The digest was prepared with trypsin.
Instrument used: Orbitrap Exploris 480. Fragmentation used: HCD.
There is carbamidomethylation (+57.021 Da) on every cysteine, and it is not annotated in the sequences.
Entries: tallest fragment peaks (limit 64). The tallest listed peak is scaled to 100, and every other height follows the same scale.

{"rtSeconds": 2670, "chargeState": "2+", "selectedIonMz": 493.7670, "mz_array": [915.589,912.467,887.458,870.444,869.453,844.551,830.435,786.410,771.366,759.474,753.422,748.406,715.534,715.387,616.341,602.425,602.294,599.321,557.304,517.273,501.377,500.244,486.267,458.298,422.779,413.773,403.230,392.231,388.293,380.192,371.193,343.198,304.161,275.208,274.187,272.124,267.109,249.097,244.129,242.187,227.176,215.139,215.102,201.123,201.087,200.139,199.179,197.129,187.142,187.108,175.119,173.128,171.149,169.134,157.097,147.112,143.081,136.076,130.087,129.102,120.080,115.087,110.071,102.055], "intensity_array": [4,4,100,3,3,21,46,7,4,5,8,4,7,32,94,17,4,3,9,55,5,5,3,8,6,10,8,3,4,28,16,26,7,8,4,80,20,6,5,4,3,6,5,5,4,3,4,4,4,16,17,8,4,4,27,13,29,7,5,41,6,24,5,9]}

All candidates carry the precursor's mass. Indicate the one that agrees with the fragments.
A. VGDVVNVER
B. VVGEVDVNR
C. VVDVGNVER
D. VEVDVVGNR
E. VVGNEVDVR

A, i.e. VGDVVNVER. Number of matched b and y ions: 10 for A, 2 for B, 5 for C, 2 for D and 3 for E.

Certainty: secure, 99%
Identified fragments:
175.119 → y1 +R
304.161 → y2 +E
403.230 → y3 +V
517.273 → y4 +N
616.341 → y5 +V
830.435 → y7 +DV
887.458 → y8 +G
157.097 → b2 +VG
272.124 → b3 +D
371.193 → b4 +V
500.244 → y4-NH3
869.453 → y8-H2O
129.102 → a2
244.129 → a3
343.198 → a4
187.108 → int. DV-CO
215.102 → int. DV
102.055 → E immonium